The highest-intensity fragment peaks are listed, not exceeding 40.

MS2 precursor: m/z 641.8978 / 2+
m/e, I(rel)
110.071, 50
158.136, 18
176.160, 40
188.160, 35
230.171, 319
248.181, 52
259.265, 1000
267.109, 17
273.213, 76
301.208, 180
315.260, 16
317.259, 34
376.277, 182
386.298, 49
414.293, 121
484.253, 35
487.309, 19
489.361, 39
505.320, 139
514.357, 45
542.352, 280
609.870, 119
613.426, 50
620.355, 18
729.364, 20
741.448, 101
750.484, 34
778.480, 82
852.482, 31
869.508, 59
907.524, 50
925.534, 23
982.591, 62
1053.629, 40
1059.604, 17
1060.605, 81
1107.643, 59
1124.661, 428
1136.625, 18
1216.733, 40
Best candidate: (+229.16)-AIQVHEK(+229.16)
Reliability: near certain, 98%
Could also be: nothing close
Formula: C52[13C]8H101N13[15N]2O15; Theoretical neutral mass: 1281.7811 Da; Error: -0.0 ppm; Cleavages seen: 5 of 6; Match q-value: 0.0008; Protein match: Polyribonucleotide nucleotidyltransferase (pnp, P50849); Position in protein: 257-263; Taxon: Bacillus subtilis; Observed mass: 1281.781 Da
Fragment matches: H immonium 110.071 | whole tag 230.171 | a(1) 273.213 | b(1) 301.208 | y(1) 376.277 | a(2) 386.298 | b(2) 414.293 | y(2)-H2O 487.309 | y(2) 505.320 | a(3) 514.357 | b(3) 542.352 | y(4) 741.448 | a(5) 750.484 | b(5) 778.480 | y(5)-NH3 852.482 | y(5) 869.508 | b(6) 907.524 | y(6) 982.591

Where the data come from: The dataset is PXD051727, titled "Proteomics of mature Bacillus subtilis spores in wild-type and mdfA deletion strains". Taxonomy: Bacillus subtilis PY79. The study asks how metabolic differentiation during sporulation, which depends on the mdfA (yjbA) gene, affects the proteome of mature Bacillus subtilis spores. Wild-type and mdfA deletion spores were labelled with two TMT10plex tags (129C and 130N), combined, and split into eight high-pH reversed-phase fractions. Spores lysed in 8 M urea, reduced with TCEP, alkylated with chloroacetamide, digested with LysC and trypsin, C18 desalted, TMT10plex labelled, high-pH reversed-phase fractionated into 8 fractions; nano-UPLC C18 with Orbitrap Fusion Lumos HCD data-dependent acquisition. Protein cleavage by trypsin.